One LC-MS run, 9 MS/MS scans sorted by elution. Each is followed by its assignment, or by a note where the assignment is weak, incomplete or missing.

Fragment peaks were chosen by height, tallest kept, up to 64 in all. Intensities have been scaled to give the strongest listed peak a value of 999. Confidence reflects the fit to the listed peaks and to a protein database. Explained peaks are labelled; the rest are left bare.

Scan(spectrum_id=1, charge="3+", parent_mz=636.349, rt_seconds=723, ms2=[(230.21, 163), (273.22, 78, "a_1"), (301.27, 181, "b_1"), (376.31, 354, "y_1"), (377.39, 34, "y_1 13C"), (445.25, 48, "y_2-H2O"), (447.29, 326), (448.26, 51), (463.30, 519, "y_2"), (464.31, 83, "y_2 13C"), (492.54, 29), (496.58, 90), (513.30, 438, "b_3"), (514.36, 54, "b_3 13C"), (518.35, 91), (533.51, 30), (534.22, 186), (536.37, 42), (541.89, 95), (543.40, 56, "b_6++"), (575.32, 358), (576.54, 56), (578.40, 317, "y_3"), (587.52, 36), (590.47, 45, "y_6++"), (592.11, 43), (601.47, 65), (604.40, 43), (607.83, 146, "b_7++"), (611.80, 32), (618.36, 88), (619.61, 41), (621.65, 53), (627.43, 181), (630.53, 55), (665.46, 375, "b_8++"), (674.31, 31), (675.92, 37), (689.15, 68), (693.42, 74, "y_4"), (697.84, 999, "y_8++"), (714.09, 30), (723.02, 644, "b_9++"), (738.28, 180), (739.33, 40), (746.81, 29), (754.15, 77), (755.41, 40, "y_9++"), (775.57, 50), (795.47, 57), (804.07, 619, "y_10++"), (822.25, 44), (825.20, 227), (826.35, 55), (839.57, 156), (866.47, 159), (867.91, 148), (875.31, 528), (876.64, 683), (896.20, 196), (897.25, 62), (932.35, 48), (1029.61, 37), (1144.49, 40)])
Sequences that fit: {"(+229.16)-APDTNK(+229.16)EDDSK(+229.16)": "99%"}
Monoisotopic mass: 1906.0252 Da | Bonds covered: 9 of 10 | Neutral mass: 1906.025 Da | Stretches of unproven order: T4-N5

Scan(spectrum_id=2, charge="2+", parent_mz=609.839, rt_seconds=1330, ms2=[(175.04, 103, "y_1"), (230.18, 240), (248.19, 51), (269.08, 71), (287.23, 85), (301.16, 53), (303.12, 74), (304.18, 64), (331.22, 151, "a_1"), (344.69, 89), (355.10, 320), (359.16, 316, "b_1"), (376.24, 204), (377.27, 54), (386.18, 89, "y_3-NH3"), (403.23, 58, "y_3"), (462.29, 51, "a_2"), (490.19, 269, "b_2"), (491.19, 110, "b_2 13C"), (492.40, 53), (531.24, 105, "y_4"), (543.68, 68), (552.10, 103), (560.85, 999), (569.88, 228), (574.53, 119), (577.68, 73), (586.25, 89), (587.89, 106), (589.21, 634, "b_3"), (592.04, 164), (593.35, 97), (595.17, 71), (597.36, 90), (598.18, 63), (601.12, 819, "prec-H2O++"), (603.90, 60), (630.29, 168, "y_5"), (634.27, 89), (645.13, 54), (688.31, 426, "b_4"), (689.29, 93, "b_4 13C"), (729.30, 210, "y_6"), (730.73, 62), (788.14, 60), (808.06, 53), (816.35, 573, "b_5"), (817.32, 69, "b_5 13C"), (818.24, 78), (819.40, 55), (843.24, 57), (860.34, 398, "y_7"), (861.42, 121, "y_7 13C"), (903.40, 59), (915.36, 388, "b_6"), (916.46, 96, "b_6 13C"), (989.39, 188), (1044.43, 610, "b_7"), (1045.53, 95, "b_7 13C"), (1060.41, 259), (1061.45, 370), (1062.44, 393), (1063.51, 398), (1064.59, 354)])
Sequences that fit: {"(+229.16)-EMVVQVER": "99%"}
Monoisotopic mass: 1217.6641 Da | Bonds covered: 7 of 7 | Neutral mass: 1217.663 Da | Stretches of unproven order: none

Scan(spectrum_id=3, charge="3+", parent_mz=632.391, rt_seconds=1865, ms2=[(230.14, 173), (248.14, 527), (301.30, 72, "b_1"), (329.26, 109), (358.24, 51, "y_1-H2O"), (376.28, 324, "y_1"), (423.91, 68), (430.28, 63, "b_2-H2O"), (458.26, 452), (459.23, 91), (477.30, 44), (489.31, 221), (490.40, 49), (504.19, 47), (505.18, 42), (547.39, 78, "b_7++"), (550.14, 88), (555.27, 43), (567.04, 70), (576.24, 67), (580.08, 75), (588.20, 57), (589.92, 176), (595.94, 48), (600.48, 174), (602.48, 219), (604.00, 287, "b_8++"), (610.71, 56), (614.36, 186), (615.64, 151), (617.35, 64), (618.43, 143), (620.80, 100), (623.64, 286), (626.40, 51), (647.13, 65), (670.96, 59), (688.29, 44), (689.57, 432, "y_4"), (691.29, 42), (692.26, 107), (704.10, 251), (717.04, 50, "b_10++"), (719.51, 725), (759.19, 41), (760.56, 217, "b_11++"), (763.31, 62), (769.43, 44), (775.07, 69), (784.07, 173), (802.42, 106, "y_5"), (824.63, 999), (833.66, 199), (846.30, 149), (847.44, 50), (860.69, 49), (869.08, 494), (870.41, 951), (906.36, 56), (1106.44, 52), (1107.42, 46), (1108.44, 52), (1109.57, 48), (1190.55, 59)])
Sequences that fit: {"(+229.16)-AFQRDVFILLSK(+229.16)": "50%"}
Neutral mass: 1894.151 Da

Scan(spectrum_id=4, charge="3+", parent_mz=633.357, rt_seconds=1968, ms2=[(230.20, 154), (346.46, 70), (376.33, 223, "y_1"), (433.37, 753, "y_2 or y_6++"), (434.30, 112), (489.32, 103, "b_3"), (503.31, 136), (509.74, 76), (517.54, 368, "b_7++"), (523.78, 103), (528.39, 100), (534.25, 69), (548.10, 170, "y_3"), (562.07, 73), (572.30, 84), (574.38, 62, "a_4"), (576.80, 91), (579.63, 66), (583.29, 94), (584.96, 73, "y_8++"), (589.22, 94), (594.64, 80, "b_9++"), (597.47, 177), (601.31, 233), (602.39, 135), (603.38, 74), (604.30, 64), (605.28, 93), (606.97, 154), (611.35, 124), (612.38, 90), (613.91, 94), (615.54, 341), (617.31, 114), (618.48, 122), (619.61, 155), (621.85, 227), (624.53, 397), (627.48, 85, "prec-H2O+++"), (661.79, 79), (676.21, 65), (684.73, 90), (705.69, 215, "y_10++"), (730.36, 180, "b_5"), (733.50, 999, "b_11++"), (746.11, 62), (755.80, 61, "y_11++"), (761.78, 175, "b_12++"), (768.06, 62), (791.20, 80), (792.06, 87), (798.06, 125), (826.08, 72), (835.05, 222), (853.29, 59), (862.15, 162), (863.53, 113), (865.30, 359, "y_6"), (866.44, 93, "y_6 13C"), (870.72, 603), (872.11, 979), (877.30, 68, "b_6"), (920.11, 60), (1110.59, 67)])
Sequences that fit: {"(+229.16)-SATLQFRPGYDGK(+229.16)": "99%"}
Monoisotopic mass: 1897.0463 Da | Bonds covered: 9 of 12 | Neutral mass: 1897.049 Da | Stretches of unproven order: S1-A2, L4-Q5, P8-G9

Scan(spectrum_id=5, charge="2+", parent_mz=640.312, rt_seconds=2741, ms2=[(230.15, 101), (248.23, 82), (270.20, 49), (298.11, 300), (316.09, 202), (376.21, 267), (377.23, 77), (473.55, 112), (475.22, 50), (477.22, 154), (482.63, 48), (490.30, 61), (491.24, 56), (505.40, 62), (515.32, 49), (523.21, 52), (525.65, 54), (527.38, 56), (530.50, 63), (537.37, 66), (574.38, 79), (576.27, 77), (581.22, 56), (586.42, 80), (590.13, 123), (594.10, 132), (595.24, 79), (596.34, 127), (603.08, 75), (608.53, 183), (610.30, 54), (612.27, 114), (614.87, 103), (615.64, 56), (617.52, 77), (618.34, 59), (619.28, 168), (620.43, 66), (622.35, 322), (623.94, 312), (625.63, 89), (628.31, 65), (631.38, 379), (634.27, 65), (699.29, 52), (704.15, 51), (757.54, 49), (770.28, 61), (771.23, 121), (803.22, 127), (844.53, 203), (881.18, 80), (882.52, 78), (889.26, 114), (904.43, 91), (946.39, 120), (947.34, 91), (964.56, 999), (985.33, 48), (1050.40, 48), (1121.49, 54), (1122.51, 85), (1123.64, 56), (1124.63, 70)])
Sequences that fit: none found
Neutral mass: 1278.609 Da

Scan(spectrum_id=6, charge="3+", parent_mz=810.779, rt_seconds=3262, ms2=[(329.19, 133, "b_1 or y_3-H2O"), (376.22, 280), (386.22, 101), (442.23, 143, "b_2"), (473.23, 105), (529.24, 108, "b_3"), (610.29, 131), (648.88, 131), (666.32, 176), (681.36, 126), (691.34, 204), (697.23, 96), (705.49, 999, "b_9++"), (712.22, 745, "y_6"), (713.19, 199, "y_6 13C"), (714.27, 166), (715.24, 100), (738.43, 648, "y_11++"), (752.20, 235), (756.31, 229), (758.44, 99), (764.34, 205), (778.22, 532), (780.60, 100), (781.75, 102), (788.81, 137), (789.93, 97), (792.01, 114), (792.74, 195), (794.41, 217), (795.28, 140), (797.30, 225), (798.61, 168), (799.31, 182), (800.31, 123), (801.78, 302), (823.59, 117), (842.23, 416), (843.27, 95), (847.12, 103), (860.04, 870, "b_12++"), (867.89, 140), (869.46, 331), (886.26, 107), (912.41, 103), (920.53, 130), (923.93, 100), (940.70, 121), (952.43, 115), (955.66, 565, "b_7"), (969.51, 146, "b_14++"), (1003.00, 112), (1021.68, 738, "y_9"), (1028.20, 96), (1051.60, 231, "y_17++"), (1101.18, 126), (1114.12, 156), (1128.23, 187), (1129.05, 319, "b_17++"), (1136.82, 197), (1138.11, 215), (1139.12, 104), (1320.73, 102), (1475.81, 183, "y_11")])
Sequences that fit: {"(+229.16)-VISGQQLPK(+229.16)PPDSMFGDR": "99%"}
Monoisotopic mass: 2429.3143 Da | Bonds covered: 8 of 17 | Neutral mass: 2429.315 Da | Stretches of unproven order: G4-L7, P8-K9, P10-D12, S13-M14, F15-D17

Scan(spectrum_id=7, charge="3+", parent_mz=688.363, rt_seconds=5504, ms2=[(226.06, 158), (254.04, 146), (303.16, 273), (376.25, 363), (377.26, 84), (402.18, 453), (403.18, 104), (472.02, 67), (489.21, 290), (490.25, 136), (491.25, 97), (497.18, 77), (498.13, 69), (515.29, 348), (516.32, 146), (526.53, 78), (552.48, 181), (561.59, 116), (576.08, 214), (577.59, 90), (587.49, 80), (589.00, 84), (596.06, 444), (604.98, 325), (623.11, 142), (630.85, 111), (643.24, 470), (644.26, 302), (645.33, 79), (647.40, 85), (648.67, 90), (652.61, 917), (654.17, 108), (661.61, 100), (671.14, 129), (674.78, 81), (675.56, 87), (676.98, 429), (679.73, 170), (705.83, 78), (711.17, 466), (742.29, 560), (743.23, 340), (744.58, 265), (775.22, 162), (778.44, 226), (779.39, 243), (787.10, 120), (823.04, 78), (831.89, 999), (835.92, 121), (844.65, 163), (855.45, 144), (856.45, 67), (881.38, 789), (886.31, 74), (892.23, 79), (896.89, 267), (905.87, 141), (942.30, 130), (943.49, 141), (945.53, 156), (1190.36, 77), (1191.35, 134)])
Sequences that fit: unidentified
Neutral mass: 2062.067 Da

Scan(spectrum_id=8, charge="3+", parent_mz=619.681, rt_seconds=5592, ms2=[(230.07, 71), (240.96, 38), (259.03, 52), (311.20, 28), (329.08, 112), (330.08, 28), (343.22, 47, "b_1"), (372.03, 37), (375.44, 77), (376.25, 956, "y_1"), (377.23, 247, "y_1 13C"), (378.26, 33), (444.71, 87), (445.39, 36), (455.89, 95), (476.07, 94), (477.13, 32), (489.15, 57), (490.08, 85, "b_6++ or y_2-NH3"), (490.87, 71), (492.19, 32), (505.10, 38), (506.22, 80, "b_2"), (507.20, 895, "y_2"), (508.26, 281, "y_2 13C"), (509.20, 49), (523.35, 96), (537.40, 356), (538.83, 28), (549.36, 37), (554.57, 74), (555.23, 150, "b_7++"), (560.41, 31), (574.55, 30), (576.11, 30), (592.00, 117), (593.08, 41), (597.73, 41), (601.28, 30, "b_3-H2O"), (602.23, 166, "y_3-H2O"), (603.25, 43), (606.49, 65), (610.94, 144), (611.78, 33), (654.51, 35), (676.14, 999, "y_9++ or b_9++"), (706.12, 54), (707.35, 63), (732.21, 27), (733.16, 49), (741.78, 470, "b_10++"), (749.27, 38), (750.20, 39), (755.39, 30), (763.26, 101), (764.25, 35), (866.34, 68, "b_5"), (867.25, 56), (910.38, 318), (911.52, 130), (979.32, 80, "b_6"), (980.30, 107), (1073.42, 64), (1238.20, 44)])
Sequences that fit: {"(+229.16)-IYLSC(+57.02)LEELMK(+229.16)": "99%"}
Monoisotopic mass: 1856.0193 Da | Bonds covered: 7 of 10 | Neutral mass: 1856.021 Da | Stretches of unproven order: L3-C5, E8-L9

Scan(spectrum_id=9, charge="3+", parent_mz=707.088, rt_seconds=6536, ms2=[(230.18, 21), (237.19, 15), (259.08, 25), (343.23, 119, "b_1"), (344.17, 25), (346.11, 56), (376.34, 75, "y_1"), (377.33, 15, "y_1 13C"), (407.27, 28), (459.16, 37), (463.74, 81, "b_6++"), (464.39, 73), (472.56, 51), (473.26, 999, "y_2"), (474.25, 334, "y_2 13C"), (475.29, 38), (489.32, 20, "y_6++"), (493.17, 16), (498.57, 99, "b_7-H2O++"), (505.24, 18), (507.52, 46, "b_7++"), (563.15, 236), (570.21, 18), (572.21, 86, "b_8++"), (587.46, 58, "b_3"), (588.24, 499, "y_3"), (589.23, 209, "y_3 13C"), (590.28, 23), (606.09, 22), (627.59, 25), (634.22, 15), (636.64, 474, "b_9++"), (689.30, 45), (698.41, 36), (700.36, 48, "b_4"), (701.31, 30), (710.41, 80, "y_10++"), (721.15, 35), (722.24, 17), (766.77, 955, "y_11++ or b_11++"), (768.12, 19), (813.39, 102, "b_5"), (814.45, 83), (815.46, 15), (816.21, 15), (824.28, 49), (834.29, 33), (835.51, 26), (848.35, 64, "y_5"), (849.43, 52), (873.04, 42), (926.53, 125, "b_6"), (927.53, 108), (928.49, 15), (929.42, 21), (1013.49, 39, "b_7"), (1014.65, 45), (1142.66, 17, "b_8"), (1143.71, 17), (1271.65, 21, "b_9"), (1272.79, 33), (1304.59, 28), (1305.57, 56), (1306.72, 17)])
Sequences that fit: {"(+229.16)-IPFIILSEEFIDPK(+229.16)": "99%"}
Monoisotopic mass: 2118.2382 Da | Bonds covered: 11 of 13 | Neutral mass: 2118.242 Da | Stretches of unproven order: P2-F3, F10-I11

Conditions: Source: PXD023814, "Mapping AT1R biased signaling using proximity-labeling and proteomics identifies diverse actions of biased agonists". The sample material stems from Homo sapiens. Doxycycline-induced AT1R-APEX cells, biotin-phenol/H2O2 labeling, TCA precipitation, streptavidin enrichment, LysC/trypsin on-bead digestion, SL-TMT labeling and pooling, Sep-Pak C18; Orbitrap Fusion / Fusion Lumos LC-MS/MS. Sample details: material: cells (streptavidin-enriched proximity-labeled proteins); genotype: doxycycline-inducible AT1R-APEX overexpression; extract: biotin-streptavidin enrichment; method: TMT multiplexed labeling, Orbitrap. Digestion enzyme: trypsin. Which fragmentation method? CID. Fragment tolerance: 0.5 m/z.